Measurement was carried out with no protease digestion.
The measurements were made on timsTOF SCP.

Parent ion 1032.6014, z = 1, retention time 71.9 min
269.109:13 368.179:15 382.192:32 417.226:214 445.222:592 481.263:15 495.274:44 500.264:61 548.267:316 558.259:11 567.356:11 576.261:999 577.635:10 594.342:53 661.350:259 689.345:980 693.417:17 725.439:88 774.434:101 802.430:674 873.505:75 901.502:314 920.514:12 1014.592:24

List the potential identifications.
(-17.03)-QPVHMILVL - 99%

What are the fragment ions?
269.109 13 internal HM
368.179 15 internal VHM
382.192 32 internal HMI
417.226 214 a4
445.222 592 b4
481.263 15 internal VHMI
495.274 44 internal HMIL
500.264 61 ?
548.267 316 a5
558.259 11 ?
567.356 11 ?
576.261 999 b5
577.635 10 ?
594.342 53 ?
661.350 259 a6
689.345 980 b6
693.417 17 ?
725.439 88 y6
774.434 101 a7
802.430 674 b7
873.505 75 a8
901.502 314 b8
920.514 12 ?
1014.592 24 prec-H2O